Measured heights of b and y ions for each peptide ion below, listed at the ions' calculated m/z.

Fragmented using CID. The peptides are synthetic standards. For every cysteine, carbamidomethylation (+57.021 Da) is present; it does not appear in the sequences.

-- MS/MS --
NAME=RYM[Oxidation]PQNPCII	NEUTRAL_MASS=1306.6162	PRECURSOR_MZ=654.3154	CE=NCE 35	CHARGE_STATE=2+
#m/z | Int. | Annotation
588.768 | 100 | b(9) 2+
806.361 | 24 | b(6)
502.269 | 21 | y(4)
532.226 | 11 | b(8) 2+
467.207 | 10 | b(3)
841.424 | 9 | y(7)
1063.445 | 5 | b(8)
692.318 | 4 | b(5)
616.312 | 4 | y(5)
245.186 | 1 | y(2)
452.211 | 1 | b(7) 2+
988.459 | 1 | y(8)
1176.529 | 1 | b(9)
403.684 | 1 | b(6) 2+
564.260 | 1 | b(4)
903.414 | 1 | b(7)
320.172 | 1 | b(2)
405.217 | 1 | y(3)
744.371 | 1 | y(6)

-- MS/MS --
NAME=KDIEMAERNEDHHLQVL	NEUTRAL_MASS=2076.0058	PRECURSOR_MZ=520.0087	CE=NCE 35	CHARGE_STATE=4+
#m/z | Int. | Annotation
487.242 | 100 | b(8) 2+
487.580 | 100 | y(12) 3+
573.602 | 62 | b(14) 3+
859.899 | 37 | b(14) 2+
231.170 | 37 | y(2)
666.298 | 36 | b(11) 2+
535.907 | 31 | b(13) 3+
608.785 | 18 | b(10) 2+
923.929 | 17 | b(15) 2+
734.828 | 15 | b(12) 2+
860.907 | 14 | y(14) 2+
444.535 | 13 | b(11) 3+
373.719 | 10 | y(6) 2+
357.213 | 9 | b(3)
431.233 | 9 | y(7) 2+
609.372 | 9 | y(5)
803.357 | 8 | b(13) 2+
486.256 | 7 | b(4)
359.229 | 7 | y(3)
531.260 | 7 | y(13) 3+
490.221 | 6 | b(12) 3+
472.313 | 6 | y(4)
730.866 | 5 | y(12) 2+
463.901 | 4 | y(11) 3+
420.886 | 4 | y(10) 3+
406.192 | 4 | b(10) 3+
244.129 | 4 | b(2)
409.192 | 3 | b(7) 2+
796.386 | 3 | y(13) 2+
544.264 | 3 | b(9) 2+
695.347 | 3 | y(11) 2+
746.431 | 2 | y(6)
368.853 | 2 | y(9) 3+
495.754 | 2 | y(8) 2+
344.670 | 1 | b(6) 2+
688.333 | 1 | b(6)
309.152 | 1 | b(5) 2+
325.164 | 1 | b(8) 3+
249.482 | 1 | y(6) 3+
817.376 | 1 | b(7)
917.449 | 1 | y(15) 2+
287.824 | 1 | y(7) 3+
363.178 | 1 | b(9) 3+
1087.520 | 1 | b(9)
305.190 | 1 | y(5) 2+
973.463 | 1 | b(16) 2+
973.477 | 1 | b(8)
1104.543 | 1 | y(9)
179.110 | 1 | b(3) 2+
990.500 | 1 | y(8)
1331.590 | 1 | b(11)

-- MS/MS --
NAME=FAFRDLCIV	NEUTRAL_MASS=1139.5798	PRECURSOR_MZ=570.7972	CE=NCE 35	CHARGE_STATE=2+
#m/z | Int. | Annotation
512.258 | 100 | b(8) 2+
910.424 | 44 | b(7)
455.716 | 37 | b(7) 2+
750.393 | 19 | b(6)
1023.508 | 11 | b(8)
391.201 | 9 | y(3)
231.170 | 9 | y(2)
922.482 | 7 | y(7)
522.282 | 5 | b(4)
504.285 | 4 | y(4)
219.113 | 2 | b(2)
637.309 | 2 | b(5)
775.413 | 2 | y(6)
461.744 | 1 | y(7) 2+
366.181 | 1 | b(3)
619.312 | 1 | y(5)
993.519 | 1 | y(8)
388.210 | 1 | y(6) 2+
319.158 | 1 | b(5) 2+

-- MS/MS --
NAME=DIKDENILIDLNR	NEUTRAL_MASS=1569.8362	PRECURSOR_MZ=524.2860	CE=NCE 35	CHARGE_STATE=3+
#m/z | Int. | Annotation
471.251 | 100 | b(8) 2+
630.357 | 98 | y(5)
828.410 | 56 | b(7)
517.273 | 53 | y(4)
414.709 | 26 | b(7) 2+
372.224 | 24 | y(6) 2+
941.494 | 22 | b(8)
743.441 | 21 | y(6)
715.326 | 14 | b(6)
402.246 | 14 | y(3)
315.682 | 13 | y(5) 2+
585.306 | 12 | b(10) 2+
641.848 | 8 | b(11) 2+
289.162 | 7 | y(2)
671.870 | 4 | y(11) 2+
357.213 | 2 | b(3)
428.766 | 2 | y(7) 2+
229.118 | 2 | b(2)
601.283 | 2 | b(5)
175.119 | 1 | y(1)
358.167 | 1 | b(6) 2+
1169.605 | 1 | b(10)
259.140 | 1 | y(4) 2+
485.788 | 1 | y(8) 2+
856.525 | 1 | y(7)
607.822 | 1 | y(10) 2+
550.309 | 1 | y(9) 2+
527.793 | 1 | b(9) 2+
970.568 | 1 | y(8)
1054.578 | 1 | b(9)

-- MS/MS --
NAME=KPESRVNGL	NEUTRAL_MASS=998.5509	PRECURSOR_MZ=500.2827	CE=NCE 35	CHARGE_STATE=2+
#m/z | Int. | Annotation
871.463 | 100 | y(8)
436.235 | 77 | y(8) 2+
774.410 | 35 | y(7)
645.368 | 24 | y(6)
226.155 | 12 | b(2)
434.735 | 10 | b(8) 2+
406.225 | 7 | b(7) 2+
355.198 | 4 | b(3)
697.399 | 2 | b(6)
558.336 | 1 | y(5)
598.331 | 1 | b(5)
303.166 | 1 | y(3)
189.123 | 1 | y(2)
387.709 | 1 | y(7) 2+
442.230 | 1 | b(4)
349.203 | 1 | b(6) 2+
811.442 | 1 | b(7)
299.669 | 1 | b(5) 2+
402.235 | 1 | y(4)
868.464 | 1 | b(8)
323.188 | 1 | y(6) 2+

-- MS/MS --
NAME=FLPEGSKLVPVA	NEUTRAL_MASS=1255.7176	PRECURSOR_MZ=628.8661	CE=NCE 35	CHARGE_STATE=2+
#m/z | Int. | Annotation
498.790 | 100 | y(10) 2+
971.556 | 35 | b(9)
286.176 | 19 | y(3)
584.342 | 12 | b(11) 2+
996.572 | 9 | y(10)
261.160 | 3 | b(2)
534.808 | 2 | b(10) 2+
770.477 | 2 | y(8)
872.488 | 1 | b(8)
487.255 | 1 | b(4)
385.245 | 1 | y(4)
759.404 | 1 | b(7)
713.456 | 1 | y(7)
486.282 | 1 | b(9) 2+
899.520 | 1 | y(9)
544.277 | 1 | b(5)
358.213 | 1 | b(3)
189.123 | 1 | y(2)
1068.609 | 1 | b(10)
1167.677 | 1 | b(11)

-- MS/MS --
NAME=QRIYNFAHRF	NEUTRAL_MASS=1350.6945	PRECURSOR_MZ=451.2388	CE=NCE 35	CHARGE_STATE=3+
#m/z | Int. | Annotation
459.246 | 100 | y(3)
530.283 | 84 | y(4)
396.201 | 54 | y(6) 2+
675.357 | 44 | b(5)
166.086 | 37 | y(1)
411.716 | 36 | b(6) 2+
265.645 | 29 | y(4) 2+
339.180 | 29 | y(5) 2+
322.187 | 23 | y(2)
593.815 | 23 | b(9) 2+
677.352 | 23 | y(5)
338.182 | 18 | b(5) 2+
230.127 | 15 | y(3) 2+
561.314 | 15 | b(4)
822.426 | 13 | b(6)
285.167 | 9 | b(2)
612.325 | 7 | y(9) 2+
477.733 | 5 | y(7) 2+
893.463 | 5 | b(7)
281.161 | 4 | b(4) 2+
791.395 | 3 | y(6)
534.275 | 3 | y(8) 2+
447.235 | 1 | b(7) 2+
161.597 | 1 | y(2) 2+
143.087 | 1 | b(2) 2+
1067.542 | 1 | y(8)

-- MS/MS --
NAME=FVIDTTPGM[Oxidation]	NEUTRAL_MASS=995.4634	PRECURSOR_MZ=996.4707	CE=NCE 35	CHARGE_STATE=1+
#m/z | Int. | Annotation
677.350 | 100 | b(6)
320.127 | 79 | y(3)
421.175 | 25 | y(4)
750.334 | 18 | y(7)
831.425 | 16 | b(8)
637.250 | 12 | y(6)
475.255 | 11 | b(4)
522.223 | 7 | y(5)
576.303 | 5 | b(5)
774.403 | 2 | b(7)
849.402 | 2 | y(8)
360.228 | 1 | b(3)

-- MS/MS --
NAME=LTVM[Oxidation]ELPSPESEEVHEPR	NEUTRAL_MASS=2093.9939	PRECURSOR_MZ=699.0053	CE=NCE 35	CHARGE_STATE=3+
#m/z | Int. | Annotation
604.781 | 100 | y(10) 2+
891.404 | 87 | y(15) 2+
817.886 | 57 | y(14) 2+
940.938 | 33 | y(16) 2+
753.365 | 28 | y(13) 2+
272.172 | 26 | y(2)
648.297 | 17 | y(11) 2+
538.273 | 13 | y(4)
590.285 | 13 | b(5)
401.214 | 12 | y(3)
912.422 | 11 | b(16) 2+
461.243 | 9 | b(4)
982.459 | 8 | y(8)
491.733 | 7 | y(8) 2+
637.342 | 6 | y(5)
766.384 | 5 | y(6)
1208.554 | 5 | y(10)
991.462 | 4 | y(17) 2+
887.454 | 4 | b(8)
895.427 | 4 | y(7)
556.254 | 3 | y(9) 2+
984.507 | 3 | b(9)
696.823 | 3 | y(12) 2+
314.207 | 3 | b(3)
960.948 | 2 | b(17) 2+
800.422 | 2 | b(7)
847.901 | 2 | b(15) 2+
1113.550 | 2 | b(10)
1392.639 | 2 | y(12)
215.139 | 1 | b(2)
319.174 | 1 | y(5) 2+
703.370 | 1 | b(6)
448.217 | 1 | y(7) 2+
1111.501 | 1 | y(9)
1200.582 | 1 | b(11)
1295.586 | 1 | y(11)
201.111 | 1 | y(3) 2+
1458.667 | 1 | b(13)
1557.735 | 1 | b(14)

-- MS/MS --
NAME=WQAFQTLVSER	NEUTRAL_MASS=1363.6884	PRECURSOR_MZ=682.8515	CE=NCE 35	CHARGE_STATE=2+
#m/z | Int. | Annotation
1050.558 | 100 | y(9)
391.194 | 35 | y(3)
979.521 | 34 | y(8)
315.145 | 27 | b(2)
832.452 | 24 | y(7)
704.394 | 20 | y(6)
490.262 | 19 | y(4)
490.264 | 19 | y(8) 2+
386.182 | 14 | b(3)
603.346 | 11 | y(5)
974.509 | 9 | b(8)
533.251 | 6 | b(4)
661.309 | 6 | b(5)
875.441 | 4 | b(7)
589.812 | 3 | y(10) 2+
304.162 | 3 | y(2)
1178.616 | 2 | y(10)
762.357 | 2 | b(6)
1190.584 | 1 | b(10)
1061.542 | 1 | b(9)
525.783 | 1 | y(9) 2+
302.177 | 1 | y(5) 2+